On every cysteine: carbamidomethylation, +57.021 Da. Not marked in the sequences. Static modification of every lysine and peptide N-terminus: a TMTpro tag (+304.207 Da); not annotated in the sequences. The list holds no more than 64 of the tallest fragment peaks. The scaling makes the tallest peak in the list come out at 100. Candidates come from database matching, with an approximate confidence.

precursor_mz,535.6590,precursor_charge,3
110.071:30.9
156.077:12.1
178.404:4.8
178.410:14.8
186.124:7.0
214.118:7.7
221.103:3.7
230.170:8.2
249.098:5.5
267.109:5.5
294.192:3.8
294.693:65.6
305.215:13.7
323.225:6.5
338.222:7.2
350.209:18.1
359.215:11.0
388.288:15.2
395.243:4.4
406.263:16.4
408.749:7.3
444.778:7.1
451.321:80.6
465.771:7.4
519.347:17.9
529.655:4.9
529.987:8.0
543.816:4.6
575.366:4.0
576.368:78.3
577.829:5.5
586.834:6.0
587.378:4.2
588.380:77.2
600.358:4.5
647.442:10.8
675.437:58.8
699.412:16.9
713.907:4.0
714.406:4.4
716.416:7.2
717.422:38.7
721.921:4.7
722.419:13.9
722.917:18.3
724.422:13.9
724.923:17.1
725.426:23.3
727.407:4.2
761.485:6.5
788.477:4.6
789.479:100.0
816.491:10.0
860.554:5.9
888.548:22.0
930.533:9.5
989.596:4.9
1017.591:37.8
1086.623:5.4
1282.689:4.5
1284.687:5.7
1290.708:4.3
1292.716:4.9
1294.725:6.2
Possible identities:
- TLGVNVEHK (0.99)
Mods: only the fixed ones | Chemical formula: C59[13C]14H123N15[15N]4O20 | Monoisotopic mass: 1603.9543 Da | Matched intensity: 77% | Bonds covered: 8 of 8 | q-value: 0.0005 | From protein: Alkyldihydroxyacetonephosphate synthase, peroxisomal (AGPS, O00116) | Specificity: one end was not made by the enzyme | Residues the ladder does not order: none
Annotated peaks: [(451.321, "y1"), (588.380, "y2"), (294.693, "y2^2+"), (717.422, "y3"), (359.215, "y3^2+"), (816.491, "y4"), (408.749, "y4^2+"), (930.533, "y5"), (465.771, "y5^2+"), (1086.623, "y7"), (543.816, "y7^2+"), (600.358, "y8^2+"), (406.263, "b1"), (519.347, "b2"), (576.368, "b3"), (675.437, "b4"), (789.479, "b5"), (888.548, "b6"), (1017.591, "b7"), (577.829, "b8^2+"), (699.412, "y3-H2O"), (350.209, "y3-H2O^2+"), (647.442, "a4"), (761.485, "a5"), (860.554, "a6"), (989.596, "a7"), (529.655, "prec-H2O^3+"), (529.987, "prec-NH3^3+"), (186.124, "internal VN-CO"), (214.118, "internal VN"), (249.098, "internal EH-H2O"), (267.109, "internal EH"), (110.071, "H immonium"), (305.215, "intact tag")]

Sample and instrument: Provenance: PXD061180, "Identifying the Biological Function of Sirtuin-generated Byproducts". Organism: Homo sapiens. Sample conditions: strain: HCT116; material: cell lysate; extract: soluble fraction after 48-58 °C heat gradient; multiplexed treatments: water control, O-acetyl-ADP-ribose, ADP-ribose, nicotinamide, NAD, AMP (1 mM each). The digestion used trypsin. Instrument: Orbitrap Fusion Lumos (fragmentation by HCD).